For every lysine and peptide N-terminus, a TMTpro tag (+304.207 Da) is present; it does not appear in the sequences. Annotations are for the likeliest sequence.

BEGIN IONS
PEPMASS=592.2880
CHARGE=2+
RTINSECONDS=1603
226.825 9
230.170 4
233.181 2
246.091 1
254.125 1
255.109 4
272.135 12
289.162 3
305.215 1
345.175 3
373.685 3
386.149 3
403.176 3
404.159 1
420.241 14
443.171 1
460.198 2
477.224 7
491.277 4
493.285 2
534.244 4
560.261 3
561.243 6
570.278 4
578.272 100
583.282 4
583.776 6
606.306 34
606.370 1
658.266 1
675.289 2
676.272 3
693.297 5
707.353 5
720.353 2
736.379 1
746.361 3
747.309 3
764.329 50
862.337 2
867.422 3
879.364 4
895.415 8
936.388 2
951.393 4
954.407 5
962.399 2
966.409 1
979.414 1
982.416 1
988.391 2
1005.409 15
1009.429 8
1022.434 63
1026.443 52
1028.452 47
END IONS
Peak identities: {"int MN": 246.09, "y2-NH3": 272.14, "y2": 289.16, "tag ion": 305.22, "y3-NH3": 403.18, "int TGMN": 404.16, "b1": 420.24, "y4-NH3": 460.20, "y4": 477.22, "b2": 491.28, "y5-H2O": 560.26, "y5-NH3": 561.24, "y5": 578.27, "precursor-H2O²⁺": 583.28, "precursor-NH3²⁺": 583.78, "b3": 606.31, "y6-H2O": 675.29, "y6-NH3": 676.27, "y6": 693.30, "b4": 707.35, "b5-H2O": 746.36, "y7-NH3": 747.31, "y7": 764.33, "a6": 867.42, "b6": 895.42}
Peptide call: DADTGMNR [0.99]
Elemental formula: C40[13C]7H79N13[15N]2O18S; Precursor mass error: -0.8 ppm; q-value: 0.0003; Taxon: Bdellovibrio bacteriovorus; Observed mass: 1182.561 Da

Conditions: Species of origin: Bdellovibrio bacteriovorus HD100. Sample details: strain: HD100 and K-12 MG1655; material: cell pellet; genotype: wild type; medium: Ca/HEPES buffer. Protease for the digest: trypsin. Data acquired on Orbitrap Fusion Lumos.